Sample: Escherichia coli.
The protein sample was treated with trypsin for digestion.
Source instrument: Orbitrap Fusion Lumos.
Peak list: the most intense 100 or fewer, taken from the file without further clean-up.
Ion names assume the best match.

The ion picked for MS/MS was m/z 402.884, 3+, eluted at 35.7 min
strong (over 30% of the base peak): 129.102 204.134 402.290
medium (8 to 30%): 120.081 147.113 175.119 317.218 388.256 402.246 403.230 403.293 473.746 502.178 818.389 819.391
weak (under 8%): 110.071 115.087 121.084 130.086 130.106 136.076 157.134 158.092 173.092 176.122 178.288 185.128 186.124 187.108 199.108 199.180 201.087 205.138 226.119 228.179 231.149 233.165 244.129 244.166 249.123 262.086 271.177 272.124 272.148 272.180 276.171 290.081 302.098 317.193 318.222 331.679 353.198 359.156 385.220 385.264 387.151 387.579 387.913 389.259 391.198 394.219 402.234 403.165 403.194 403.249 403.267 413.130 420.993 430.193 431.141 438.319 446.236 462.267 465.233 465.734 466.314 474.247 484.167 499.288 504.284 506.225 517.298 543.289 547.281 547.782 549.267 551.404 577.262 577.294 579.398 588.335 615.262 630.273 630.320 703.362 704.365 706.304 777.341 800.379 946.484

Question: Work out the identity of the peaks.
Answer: [(120.081, "imm F"), (121.084, "imm F 13C"), (129.102, "y1-H2O"), (130.086, "y1-NH3"), (130.106, "y1-H2O 13C"), (147.113, "y1"), (186.124, "b3-H2O(2+)"), (187.108, "y2-NH3"), (204.134, "y2"), (205.138, "y2 13C"), (233.165, "a2"), (244.129, "b4-NH3(2+)"), (272.124, "internal AEA"), (302.098, "internal DDA"), (317.218, "y3"), (318.222, "y3 13C"), (359.156, "internal KDD"), (387.151, "internal DAEA"), (388.256, "y4"), (389.259, "y4 13C"), (391.198, "internal FKD"), (430.193, "internal KDDA"), (431.141, "internal DDAE"), (465.233, "y9-NH3(2+)"), (465.734, "y9-NH3(2+) 13C"), (473.746, "y9(2+)"), (474.247, "y9(2+) 13C"), (499.288, "y5-H2O"), (504.284, "b4"), (506.225, "internal FKDD"), (517.298, "y5"), (547.281, "y10(2+)"), (547.782, "y10(2+) 13C"), (588.335, "y6"), (703.362, "y7"), (704.365, "y7 13C"), (800.379, "y8-H2O"), (818.389, "y8"), (819.391, "y8 13C"), (946.484, "y9")]

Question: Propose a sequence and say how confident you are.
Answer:
* IFKDDAEALGK [0.99]